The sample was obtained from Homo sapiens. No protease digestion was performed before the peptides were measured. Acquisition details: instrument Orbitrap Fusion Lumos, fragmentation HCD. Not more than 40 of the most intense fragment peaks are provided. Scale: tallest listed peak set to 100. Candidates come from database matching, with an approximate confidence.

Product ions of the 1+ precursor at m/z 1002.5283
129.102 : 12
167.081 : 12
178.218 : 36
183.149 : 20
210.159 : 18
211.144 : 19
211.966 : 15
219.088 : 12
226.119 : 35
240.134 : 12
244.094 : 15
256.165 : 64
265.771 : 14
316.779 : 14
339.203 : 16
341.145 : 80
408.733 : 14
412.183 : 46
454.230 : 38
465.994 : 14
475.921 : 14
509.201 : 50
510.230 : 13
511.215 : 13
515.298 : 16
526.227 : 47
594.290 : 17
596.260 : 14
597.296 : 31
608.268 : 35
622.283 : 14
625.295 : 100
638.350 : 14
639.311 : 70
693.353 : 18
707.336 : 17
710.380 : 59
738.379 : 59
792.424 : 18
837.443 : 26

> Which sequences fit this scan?
IPQDANVVF
Match confidence: confident
Other possibilities: none

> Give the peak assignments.
PQDANV internal (625.295); PQD internal (341.145); b(6)+ (639.311); b(7)+ (738.379); a(7)+ (710.380); PQDAN internal (526.227); PQDA internal (412.183); b(4)+ (454.230); b(8)+ (837.443); a(2)+ (183.149); b(2)+ (211.144); b(3)+ (339.203); b(6)-NH3+ (622.283)

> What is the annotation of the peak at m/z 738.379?
m/z 738.379 represents b(7)+, namely the first 7 residues (IPQDANV), charge 1+.

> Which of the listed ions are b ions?
b2, b3, b4, b6, b7 and b8.

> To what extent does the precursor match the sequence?
The theoretical value, m/z 1002.5255, yields a relative error of +2.8 ppm.